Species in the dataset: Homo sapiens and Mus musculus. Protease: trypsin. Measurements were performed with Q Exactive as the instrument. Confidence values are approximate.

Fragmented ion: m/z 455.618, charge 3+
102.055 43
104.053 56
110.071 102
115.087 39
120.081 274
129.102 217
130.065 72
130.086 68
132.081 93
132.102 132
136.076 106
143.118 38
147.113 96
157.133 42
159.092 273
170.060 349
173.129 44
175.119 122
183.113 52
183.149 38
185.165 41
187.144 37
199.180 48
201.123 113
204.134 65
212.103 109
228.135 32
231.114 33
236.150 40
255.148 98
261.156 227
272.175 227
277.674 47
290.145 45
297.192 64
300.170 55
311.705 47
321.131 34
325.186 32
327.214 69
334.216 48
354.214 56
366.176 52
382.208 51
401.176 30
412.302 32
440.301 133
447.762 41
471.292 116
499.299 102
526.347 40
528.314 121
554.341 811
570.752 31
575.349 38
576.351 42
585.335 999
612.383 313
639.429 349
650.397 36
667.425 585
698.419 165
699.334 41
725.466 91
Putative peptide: RLGINLLGGPLGGK
Reliability: secure, 99%
Close rivals: none
Mods: none
Theoretical neutral mass: 1363.8300 Da
Intensity explained: 55%
Order not fixed by the main ion series: R1-G3, P10-L11
Fragment annotation: 129.102 y1-H2O, 130.086 y1-NH3, 147.113 y1, 204.134 y2, 212.103 int GGP, 228.135 int IN, 236.150 y5++, 261.156 y3, 277.674 b5++, 325.186 int LGGP, 327.214 b3, 334.216 b6++, 412.302 a4, 440.301 b4, 471.292 y5, 526.347 a5, 528.314 y6, 554.341 b5, 585.335 y7, 639.429 a6, 650.397 b6-NH3, 667.425 b6, 698.419 y8